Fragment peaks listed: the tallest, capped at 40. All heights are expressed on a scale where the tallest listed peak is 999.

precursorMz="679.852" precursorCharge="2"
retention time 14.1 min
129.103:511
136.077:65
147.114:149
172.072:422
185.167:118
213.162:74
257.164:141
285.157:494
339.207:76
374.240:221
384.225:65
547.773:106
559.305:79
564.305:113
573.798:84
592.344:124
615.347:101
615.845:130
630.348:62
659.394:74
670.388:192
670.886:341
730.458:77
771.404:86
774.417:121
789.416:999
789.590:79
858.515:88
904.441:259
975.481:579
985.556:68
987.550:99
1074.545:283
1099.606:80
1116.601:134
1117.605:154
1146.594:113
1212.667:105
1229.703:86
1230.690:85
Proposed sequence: GNIVADPQTGATSK
Match confidence: 99%
Calculated mass: 1357.6838 Da; Matched intensity: 59%; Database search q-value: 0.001; Protein: Glutamate synthase (NADPH/NADH) small chain (SAMN02745219_02206, A0A1M6I5E3); Observed mass: 1357.689 Da
Labelled peaks:
129.103:511 <y1-H2O>
136.077:65 <n/a>
147.114:149 <y1>
172.072:422 <b2>
185.167:118 <int IV-CO>
213.162:74 <int IV>
257.164:141 <a3>
285.157:494 <b3>
339.207:76 <n/a>
374.240:221 <n/a>
384.225:65 <b4>
547.773:106 <n/a>
559.305:79 <n/a>
564.305:113 <y6>
573.798:84 <n/a>
592.344:124 <n/a>
615.347:101 <n/a>
615.845:130 <n/a>
630.348:62 <n/a>
659.394:74 <n/a>
670.388:192 <n/a>
670.886:341 <n/a>
730.458:77 <n/a>
771.404:86 <y8-H2O>
774.417:121 <n/a>
789.416:999 <y8>
789.590:79 <n/a>
858.515:88 <n/a>
904.441:259 <y9>
975.481:579 <y10>
985.556:68 <n/a>
987.550:99 <n/a>
1074.545:283 <y11>
1099.606:80 <n/a>
1116.601:134 <n/a>
1117.605:154 <n/a>
1146.594:113 <n/a>
1212.667:105 <n/a>
1229.703:86 <n/a>
1230.690:85 <n/a>

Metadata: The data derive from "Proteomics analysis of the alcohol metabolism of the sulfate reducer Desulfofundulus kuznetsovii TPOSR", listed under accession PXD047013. The sample material stems from Desulfofundulus sp. TPOSR. Experimental condition: strain: TPOSR (DSM 110707); genome: GCF_011393055.1; material: cells; treatment: lactate (20 mM) as electron donor; time: mid-exponential phase. The proteins underwent trypsin digestion. Spectra were acquired by HCD fragmentation; the instrument was Orbitrap Exploris 480.